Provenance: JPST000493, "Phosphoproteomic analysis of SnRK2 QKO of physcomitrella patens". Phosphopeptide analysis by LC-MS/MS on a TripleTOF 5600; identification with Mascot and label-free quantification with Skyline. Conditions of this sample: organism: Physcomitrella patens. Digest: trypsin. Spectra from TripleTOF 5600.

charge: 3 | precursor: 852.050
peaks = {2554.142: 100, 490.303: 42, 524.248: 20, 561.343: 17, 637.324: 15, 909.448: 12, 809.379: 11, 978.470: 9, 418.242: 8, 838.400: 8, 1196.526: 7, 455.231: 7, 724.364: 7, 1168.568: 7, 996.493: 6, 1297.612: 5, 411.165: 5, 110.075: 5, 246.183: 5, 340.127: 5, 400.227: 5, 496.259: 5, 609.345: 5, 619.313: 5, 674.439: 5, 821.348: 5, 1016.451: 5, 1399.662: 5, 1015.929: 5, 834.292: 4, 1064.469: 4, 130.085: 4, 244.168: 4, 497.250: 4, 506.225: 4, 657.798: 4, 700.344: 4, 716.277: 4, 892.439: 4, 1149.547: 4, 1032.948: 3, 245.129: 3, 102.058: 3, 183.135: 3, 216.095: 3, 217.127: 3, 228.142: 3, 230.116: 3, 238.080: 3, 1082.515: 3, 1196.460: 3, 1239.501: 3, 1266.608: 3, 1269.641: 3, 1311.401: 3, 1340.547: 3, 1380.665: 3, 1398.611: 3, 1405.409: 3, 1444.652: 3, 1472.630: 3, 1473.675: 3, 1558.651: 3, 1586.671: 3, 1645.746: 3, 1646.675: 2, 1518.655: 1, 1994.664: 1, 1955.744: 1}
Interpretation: HSDAIISNASC[Carbamidomethyl]TTNC[Glutathione]LAPFVK [0.85]
Modified residues: carbamidomethylation on C11 and glutathionylation on C15 | Theoretical neutral mass: 2553.1298 Da | Share of listed intensity explained: 63% | Bonds covered: 15 of 20 | Residues the ladder does not order: H1-D3, C15-L16, P18-F19, V20-K21
Identified fragments:
130.085 y1-NH3
245.129 internal-PF
246.183 y2
340.127 b3
411.165 b4
455.231 b9^2
490.303 y4
524.248 b5
561.343 y5
619.313 b6-H2O
637.324 b6
724.364 b7
838.400 b8
909.448 b9
978.470 b10-H2O
996.493 b10
1082.515 y7
1196.526 y8
1297.612 y9
1398.611 y10
1444.652 a14
1472.630 b14
1558.651 y11
2554.142 precursor